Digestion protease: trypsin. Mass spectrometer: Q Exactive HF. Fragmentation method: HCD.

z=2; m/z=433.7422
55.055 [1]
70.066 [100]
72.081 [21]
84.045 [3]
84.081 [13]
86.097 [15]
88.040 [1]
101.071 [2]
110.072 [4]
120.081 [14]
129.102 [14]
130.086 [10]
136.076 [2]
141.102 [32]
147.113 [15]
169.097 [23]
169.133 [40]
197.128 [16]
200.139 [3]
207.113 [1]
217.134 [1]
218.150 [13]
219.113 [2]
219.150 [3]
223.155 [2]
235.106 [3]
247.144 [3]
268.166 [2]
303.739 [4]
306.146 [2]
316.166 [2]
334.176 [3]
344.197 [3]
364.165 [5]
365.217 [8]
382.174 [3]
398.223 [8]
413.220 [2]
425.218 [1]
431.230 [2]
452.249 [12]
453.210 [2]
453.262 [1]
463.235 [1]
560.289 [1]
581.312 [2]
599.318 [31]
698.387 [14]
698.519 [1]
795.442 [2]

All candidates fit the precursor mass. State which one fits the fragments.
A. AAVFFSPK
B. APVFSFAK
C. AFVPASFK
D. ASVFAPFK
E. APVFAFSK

Chosen: B (APVFSFAK).

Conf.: almost certain, 99%
Fragment assignments:
70.066 Imm-P
169.133 internal PV-CO
141.102 a2
599.318 y5
169.097 b2
72.081 Imm-V
197.128 internal PV
147.113 y1
120.081 Imm-F
129.102 y1-H2O
698.387 y6
84.081 Imm-K-NH3
218.150 y2
452.249 y4
130.086 y1-NH3
365.217 y3
398.223 y7 2+
364.165 internal FSF-H2O
219.150 internal VF-CO
382.174 internal FSF
200.139 y2-H2O
344.197 internal PVF
247.144 internal VF
235.106 internal FS
334.176 internal VFS
316.166 internal VFS-H2O
431.230 internal PVFS
268.166 b3
306.146 internal SFA
453.210 internal FSFA
581.312 y5-H2O
795.442 y7
219.113 internal FA
207.113 internal FS-CO